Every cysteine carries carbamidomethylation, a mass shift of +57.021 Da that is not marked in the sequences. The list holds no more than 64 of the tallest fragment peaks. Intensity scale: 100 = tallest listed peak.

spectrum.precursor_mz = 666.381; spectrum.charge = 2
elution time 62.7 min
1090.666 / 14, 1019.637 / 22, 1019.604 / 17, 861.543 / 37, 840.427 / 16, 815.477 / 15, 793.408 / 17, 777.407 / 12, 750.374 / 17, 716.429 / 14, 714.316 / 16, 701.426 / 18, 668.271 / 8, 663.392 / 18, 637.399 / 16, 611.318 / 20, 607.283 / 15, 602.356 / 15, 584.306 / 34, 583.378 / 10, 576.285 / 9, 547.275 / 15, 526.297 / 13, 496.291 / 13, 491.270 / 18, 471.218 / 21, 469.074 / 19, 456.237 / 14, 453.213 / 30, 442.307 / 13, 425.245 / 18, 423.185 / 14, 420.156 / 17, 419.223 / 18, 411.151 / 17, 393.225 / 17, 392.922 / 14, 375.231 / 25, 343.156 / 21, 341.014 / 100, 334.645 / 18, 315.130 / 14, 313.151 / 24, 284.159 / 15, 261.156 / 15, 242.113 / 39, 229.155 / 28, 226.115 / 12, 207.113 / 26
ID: (ac)-AGAASALFLLDIK
ID confidence: 0.90
Next best: -
Modified residues: acetylation on the N-terminus; Theoretical neutral mass: 1330.7497 Da; Intensity explained: 26%; Backbone bonds with an ion: 5 of 12
Labelled peaks:
1090.666 / 14 [y10], 1019.637 / 22 [unknown], 1019.604 / 17 [y9], 861.543 / 37 [y7], 840.427 / 16 [unknown], 815.477 / 15 [unknown], 793.408 / 17 [unknown], 777.407 / 12 [unknown], 750.374 / 17 [unknown], 716.429 / 14 [unknown], 714.316 / 16 [unknown], 701.426 / 18 [unknown], 668.271 / 8 [unknown], 663.392 / 18 [unknown], 637.399 / 16 [unknown], 611.318 / 20 [unknown], 607.283 / 15 [unknown], 602.356 / 15 [unknown], 584.306 / 34 [b7], 583.378 / 10 [y5-18], 576.285 / 9 [unknown], 547.275 / 15 [unknown], 526.297 / 13 [unknown], 496.291 / 13 [unknown], 491.270 / 18 [unknown], 471.218 / 21 [b6], 469.074 / 19 [unknown], 456.237 / 14 [unknown], 453.213 / 30 [b6-18], 442.307 / 13 [unknown], 425.245 / 18 [unknown], 423.185 / 14 [unknown], 420.156 / 17 [unknown], 419.223 / 18 [unknown], 411.151 / 17 [unknown], 393.225 / 17 [unknown], 392.922 / 14 [unknown], 375.231 / 25 [y3], 343.156 / 21 [unknown], 341.014 / 100 [unknown], 334.645 / 18 [unknown], 315.130 / 14 [unknown], 313.151 / 24 [b4], 284.159 / 15 [unknown], 261.156 / 15 [unknown], 242.113 / 39 [b3], 229.155 / 28 [unknown], 226.115 / 12 [unknown], 207.113 / 26 [unknown]

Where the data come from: The specimen is from Arabidopsis thaliana. Conditions of this sample: extract: IgG bead affinity purification, in-gel tryptic digest. Proteins were cut into peptides with trypsin. The spectra were recorded on maXis.